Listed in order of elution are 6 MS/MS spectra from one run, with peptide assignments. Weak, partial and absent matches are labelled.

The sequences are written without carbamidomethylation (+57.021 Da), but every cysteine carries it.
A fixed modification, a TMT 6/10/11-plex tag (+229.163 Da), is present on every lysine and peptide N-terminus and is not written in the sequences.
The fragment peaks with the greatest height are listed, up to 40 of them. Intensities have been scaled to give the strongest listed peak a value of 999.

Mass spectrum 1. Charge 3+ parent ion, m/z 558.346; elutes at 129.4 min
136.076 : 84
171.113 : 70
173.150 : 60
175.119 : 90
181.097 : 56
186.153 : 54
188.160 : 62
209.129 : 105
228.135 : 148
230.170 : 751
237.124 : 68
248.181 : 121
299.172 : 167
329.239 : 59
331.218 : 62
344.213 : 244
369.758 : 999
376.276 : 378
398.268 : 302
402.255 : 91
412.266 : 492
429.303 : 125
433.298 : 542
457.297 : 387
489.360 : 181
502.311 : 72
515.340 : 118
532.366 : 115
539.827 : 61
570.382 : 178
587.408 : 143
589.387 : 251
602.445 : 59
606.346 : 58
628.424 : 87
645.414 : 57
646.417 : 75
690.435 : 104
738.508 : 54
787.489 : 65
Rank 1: no reliable match

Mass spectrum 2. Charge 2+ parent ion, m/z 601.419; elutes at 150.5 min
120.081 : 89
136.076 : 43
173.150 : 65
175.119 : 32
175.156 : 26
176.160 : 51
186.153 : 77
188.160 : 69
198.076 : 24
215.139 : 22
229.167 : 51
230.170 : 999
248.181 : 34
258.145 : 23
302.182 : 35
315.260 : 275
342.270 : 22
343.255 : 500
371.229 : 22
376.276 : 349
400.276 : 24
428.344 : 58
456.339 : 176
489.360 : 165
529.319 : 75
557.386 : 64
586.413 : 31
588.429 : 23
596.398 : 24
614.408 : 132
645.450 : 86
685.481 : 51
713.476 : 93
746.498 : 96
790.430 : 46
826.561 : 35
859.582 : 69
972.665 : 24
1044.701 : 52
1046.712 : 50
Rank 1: LITGVIK (95%)
Mods: only the fixed ones | Elemental formula: C51[13C]8H106N10[15N]2O13 | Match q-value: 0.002 | Residues the ladder does not order: none
Marked peaks:
376.276: y1
489.360: y2
588.429: y3
645.450: y4
746.498: y5
859.582: y6
343.255: b1
456.339: b2
557.386: b3
614.408: b4
713.476: b5
826.561: b6
596.398: b4-H2O
315.260: a1
428.344: a2
586.413: a4
685.481: a5
215.139: internal IT
258.145: internal TGV
371.229: internal ITGV
230.170: tag ion

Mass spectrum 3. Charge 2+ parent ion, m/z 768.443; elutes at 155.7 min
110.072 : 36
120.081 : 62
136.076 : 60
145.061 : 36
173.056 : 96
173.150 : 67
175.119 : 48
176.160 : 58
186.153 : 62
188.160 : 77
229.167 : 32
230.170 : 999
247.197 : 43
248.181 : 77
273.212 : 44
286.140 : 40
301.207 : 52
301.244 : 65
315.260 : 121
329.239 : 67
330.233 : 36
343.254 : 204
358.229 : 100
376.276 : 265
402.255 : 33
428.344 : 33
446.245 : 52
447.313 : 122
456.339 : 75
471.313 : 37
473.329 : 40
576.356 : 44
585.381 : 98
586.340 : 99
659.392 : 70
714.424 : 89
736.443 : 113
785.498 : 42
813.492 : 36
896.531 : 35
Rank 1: LLEEVM[+15.9949]EAK (98%)
Mods: oxidation on M6 | Elemental formula: C62[13C]8H120N12[15N]2O21S | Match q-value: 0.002 | Residues the ladder does not order: none
Marked peaks:
376.276: y1
447.313: y2
576.356: y3
343.254: b1
456.339: b2
585.381: b3
714.424: b4
813.492: b5
659.392: y4-CH4SO
896.531: b6-CH4SO
315.260: a1
428.344: a2
785.498: a5
736.443: precursor-CH4SO^2+
230.170: tag ion

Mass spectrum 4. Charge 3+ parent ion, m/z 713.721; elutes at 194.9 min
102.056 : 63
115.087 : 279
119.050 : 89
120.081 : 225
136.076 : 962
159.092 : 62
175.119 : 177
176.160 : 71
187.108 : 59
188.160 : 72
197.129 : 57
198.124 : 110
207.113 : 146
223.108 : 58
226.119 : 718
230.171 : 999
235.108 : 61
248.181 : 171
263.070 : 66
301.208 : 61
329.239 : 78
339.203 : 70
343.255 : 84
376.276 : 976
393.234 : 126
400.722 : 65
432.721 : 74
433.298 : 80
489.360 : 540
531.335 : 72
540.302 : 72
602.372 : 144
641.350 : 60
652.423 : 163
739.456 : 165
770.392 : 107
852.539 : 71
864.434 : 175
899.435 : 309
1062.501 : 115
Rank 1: YFTEEYPQLSYIK (99%)
Mods: only the fixed ones | Elemental formula: C97[13C]8H153N17[15N]2O28 | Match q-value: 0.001 | Residues the ladder does not order: P7-Q8
Marked peaks:
376.276: y1
489.360: y2
652.423: y3
739.456: y4
852.539: y5
393.234: b1
540.302: b2
641.350: b3
770.392: b4
899.435: b5
1062.501: b6
198.124: internal PQ-CO
226.119: internal PQ
339.203: internal PQL
102.056: imm(E)
120.081: imm(F)
136.076: imm(Y)
230.171: tag ion

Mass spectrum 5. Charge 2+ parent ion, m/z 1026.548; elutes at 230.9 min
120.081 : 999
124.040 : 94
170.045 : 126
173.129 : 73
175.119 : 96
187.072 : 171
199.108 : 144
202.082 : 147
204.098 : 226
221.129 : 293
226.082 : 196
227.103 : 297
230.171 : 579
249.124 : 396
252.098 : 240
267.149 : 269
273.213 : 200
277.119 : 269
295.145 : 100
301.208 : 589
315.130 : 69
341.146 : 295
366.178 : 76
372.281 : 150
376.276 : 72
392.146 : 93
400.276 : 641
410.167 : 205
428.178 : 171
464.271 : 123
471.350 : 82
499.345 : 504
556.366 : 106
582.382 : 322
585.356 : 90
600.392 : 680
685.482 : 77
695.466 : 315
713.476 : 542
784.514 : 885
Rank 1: AVVTLAPENSITFFENA (90%)
Mods: only the fixed ones | Elemental formula: C91[13C]4H147N20[15N]O29 | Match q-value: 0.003 | Residues the ladder does not order: P7-E15, N16-A17
Marked peaks:
204.098: y2
301.208: b1
400.276: b2
499.345: b3
600.392: b4
713.476: b5
784.514: b6
187.072: y2-NH3
315.130: y3-H2O
582.382: b4-H2O
695.466: b5-H2O
273.213: a1
372.281: a2
471.350: a3
685.482: a5
199.108: internal PE-CO
202.082: internal NS
221.129: internal TF-CO
227.103: internal PE
249.124: internal TF
267.149: internal FF-CO
277.119: internal FE
295.145: internal FF
341.146: internal PEN
428.178: internal PENS
120.081: imm(F)
230.171: tag ion

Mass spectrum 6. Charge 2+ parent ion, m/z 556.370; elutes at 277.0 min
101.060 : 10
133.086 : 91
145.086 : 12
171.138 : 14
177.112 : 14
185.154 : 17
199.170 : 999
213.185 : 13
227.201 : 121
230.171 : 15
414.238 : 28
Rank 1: no confident match

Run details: Source organism: Emiliania huxleyi. Peptides were produced with trypsin as the protease. Which instrument and fragmentation? Q Exactive HF and HCD.